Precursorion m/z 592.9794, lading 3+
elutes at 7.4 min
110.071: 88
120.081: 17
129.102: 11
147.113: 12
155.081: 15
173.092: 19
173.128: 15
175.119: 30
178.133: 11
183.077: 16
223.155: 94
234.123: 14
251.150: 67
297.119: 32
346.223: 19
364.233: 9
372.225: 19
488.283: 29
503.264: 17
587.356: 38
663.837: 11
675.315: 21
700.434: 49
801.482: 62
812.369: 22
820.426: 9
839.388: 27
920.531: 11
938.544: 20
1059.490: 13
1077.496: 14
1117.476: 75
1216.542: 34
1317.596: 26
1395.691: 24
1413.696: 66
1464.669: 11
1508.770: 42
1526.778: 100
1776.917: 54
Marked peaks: 175.119 = y1 +R, 488.283 = y4 +VVD, 587.356 = y5 +V, 700.434 = y6 +L, 801.482 = y7 +T, 938.544 = y8 +H, 663.837 = y12^2+, 1413.696 = y13 +S, 1526.778 = y14 +I, 251.150 = b2 +HI, 364.233 = b3 +I, 839.388 = b8, 1077.496 = b10 +HT, 920.531 = y8-H2O, 1395.691 = y13-H2O, 1508.770 = y14-H2O, 346.223 = b3-H2O, 1059.490 = b10-H2O, 223.155 = a2, 1776.917 = prec, 110.071 = immonium H
Ranking:
1) HIISGSEDHTLVVVDR - near certain
Elemental formula: C76H125N23O26 | Share of listed intensity explained: 69% | Bond coverage: 9 of 15 | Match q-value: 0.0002
Probably co-isolated: EANFTVSSMHGDMPQK (3+, m/z 593.60): 147.113 = y1, 372.225 = y3, 503.264 = y4, 675.315 = y6, 812.369 = y7, 1117.476 = y10, 1216.542 = y11, 1317.596 = y12, 1464.669 = y13

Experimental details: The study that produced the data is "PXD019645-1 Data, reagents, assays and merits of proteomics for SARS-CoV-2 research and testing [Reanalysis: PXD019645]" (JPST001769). The protein sample was treated with trypsin for digestion. For these measurements the instrument was Orbitrap Fusion Lumos.